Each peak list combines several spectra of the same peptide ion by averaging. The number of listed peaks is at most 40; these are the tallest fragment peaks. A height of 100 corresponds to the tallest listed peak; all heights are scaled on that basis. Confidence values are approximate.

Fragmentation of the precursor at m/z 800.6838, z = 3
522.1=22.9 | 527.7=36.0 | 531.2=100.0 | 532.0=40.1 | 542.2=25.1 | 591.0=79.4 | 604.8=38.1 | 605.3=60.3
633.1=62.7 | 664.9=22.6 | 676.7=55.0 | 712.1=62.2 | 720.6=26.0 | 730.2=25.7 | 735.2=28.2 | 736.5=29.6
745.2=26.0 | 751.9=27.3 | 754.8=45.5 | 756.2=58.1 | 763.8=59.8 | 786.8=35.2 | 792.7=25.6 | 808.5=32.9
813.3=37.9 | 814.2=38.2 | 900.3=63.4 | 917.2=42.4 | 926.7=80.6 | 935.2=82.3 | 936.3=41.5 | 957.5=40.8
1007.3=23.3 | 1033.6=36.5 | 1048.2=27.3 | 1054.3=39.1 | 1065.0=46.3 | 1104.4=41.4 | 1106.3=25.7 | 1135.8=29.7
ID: SC[Carbamidomethyl]SGPGPGSSSSSGPGPGSGPGAPTADK (probable)
Modified residues: carbamidomethylation on C2; Molecular formula: C95H150N30O41S; Calculated mass: 2399.0295 Da; Share of listed intensity explained: 44%
Peak labels:
* 531.2 = y5
* 756.2 = y8
* 813.3 = y9
* 900.3 = y10
* 957.5 = y11
* 1054.3 = y12
* 604.8 = y14++
* 633.1 = y15++
* 676.7 = y16++
* 720.6 = y17++
* 763.8 = y18++
* 1033.6 = y25++
* 1048.2 = b12
* 935.2 = b23++
* 664.9 = b16-H2O++

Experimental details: Species sampled: Rattus norvegicus. Tandem mass spectra were obtained by CID. The fragment scans are low resolution (about ±0.5 m/z).